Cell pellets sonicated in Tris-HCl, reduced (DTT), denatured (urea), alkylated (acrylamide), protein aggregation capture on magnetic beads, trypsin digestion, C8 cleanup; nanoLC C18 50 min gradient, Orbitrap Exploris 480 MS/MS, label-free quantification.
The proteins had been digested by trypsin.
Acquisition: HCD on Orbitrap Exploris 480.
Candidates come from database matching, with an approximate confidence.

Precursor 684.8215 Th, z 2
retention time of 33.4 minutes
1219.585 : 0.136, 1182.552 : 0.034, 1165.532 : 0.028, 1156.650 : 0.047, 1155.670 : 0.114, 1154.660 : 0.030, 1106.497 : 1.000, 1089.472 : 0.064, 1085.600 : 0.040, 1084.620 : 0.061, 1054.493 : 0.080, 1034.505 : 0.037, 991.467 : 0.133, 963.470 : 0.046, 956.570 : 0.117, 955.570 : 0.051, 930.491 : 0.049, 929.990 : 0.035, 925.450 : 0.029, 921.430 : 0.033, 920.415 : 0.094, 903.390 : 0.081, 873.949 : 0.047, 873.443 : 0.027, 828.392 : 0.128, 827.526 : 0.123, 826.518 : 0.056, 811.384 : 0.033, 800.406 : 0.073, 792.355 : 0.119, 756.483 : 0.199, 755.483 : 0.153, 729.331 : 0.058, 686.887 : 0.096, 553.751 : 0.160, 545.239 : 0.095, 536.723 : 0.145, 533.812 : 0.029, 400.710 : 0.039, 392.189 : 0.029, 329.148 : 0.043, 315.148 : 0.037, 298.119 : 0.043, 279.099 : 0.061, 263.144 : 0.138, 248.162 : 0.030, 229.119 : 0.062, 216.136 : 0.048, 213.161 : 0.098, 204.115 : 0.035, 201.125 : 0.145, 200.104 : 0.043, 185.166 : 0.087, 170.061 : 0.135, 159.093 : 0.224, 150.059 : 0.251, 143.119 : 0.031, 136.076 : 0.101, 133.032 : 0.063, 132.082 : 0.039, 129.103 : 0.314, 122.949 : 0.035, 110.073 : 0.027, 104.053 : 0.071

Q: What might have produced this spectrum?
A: WQEREVYDLM
Chance of being right: 99%

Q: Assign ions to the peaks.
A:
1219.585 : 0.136 [b9], 1182.552 : 0.034 [y9], 1165.532 : 0.028 [y9-NH3], 1156.650 : 0.047 [unassigned], 1155.670 : 0.114 [unassigned], 1154.660 : 0.030 [unassigned], 1106.497 : 1.000 [b8], 1089.472 : 0.064 [b8-NH3], 1085.600 : 0.040 [unassigned], 1084.620 : 0.061 [unassigned], 1054.493 : 0.080 [y8], 1034.505 : 0.037 [unassigned], 991.467 : 0.133 [b7], 963.470 : 0.046 [a7], 956.570 : 0.117 [unassigned], 955.570 : 0.051 [unassigned], 930.491 : 0.049 [unassigned], 929.990 : 0.035 [unassigned], 925.450 : 0.029 [y7], 921.430 : 0.033 [unassigned], 920.415 : 0.094 [unassigned], 903.390 : 0.081 [unassigned], 873.949 : 0.047 [unassigned], 873.443 : 0.027 [unassigned], 828.392 : 0.128 [unassigned], 827.526 : 0.123 [unassigned], 826.518 : 0.056 [unassigned], 811.384 : 0.033 [b6-NH3], 800.406 : 0.073 [unassigned], 792.355 : 0.119 [unassigned], 756.483 : 0.199 [unassigned], 755.483 : 0.153 [unassigned], 729.331 : 0.058 [b5], 686.887 : 0.096 [unassigned], 553.751 : 0.160 [b8++], 545.239 : 0.095 [b8-NH3++], 536.723 : 0.145 [unassigned], 533.812 : 0.029 [unassigned], 400.710 : 0.039 [unassigned], 392.189 : 0.029 [unassigned], 329.148 : 0.043 [unassigned], 315.148 : 0.037 [b2], 298.119 : 0.043 [b2-NH3], 279.099 : 0.061 [internal YD], 263.144 : 0.138 [y2], 248.162 : 0.030 [unassigned], 229.119 : 0.062 [internal EV], 216.136 : 0.048 [unassigned], 213.161 : 0.098 [unassigned], 204.115 : 0.035 [unassigned], 201.125 : 0.145 [internal EV-CO], 200.104 : 0.043 [unassigned], 185.166 : 0.087 [unassigned], 170.061 : 0.135 [unassigned], 159.093 : 0.224 [Imm-W], 150.059 : 0.251 [y1], 143.119 : 0.031 [unassigned], 136.076 : 0.101 [Imm-Y], 133.032 : 0.063 [unassigned], 132.082 : 0.039 [unassigned], 129.103 : 0.314 [unassigned], 122.949 : 0.035 [unassigned], 110.073 : 0.027 [unassigned], 104.053 : 0.071 [Imm-M]

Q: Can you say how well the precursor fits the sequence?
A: Referenced to the computed m/z of 684.8163, the error is +7.6 ppm.

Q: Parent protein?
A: NADH-quinone oxidoreductase subunit C (SAMN02745219_02981, A0A1M6KVJ9, Desulfofundulus thermosubterraneus), residues 107 to 116.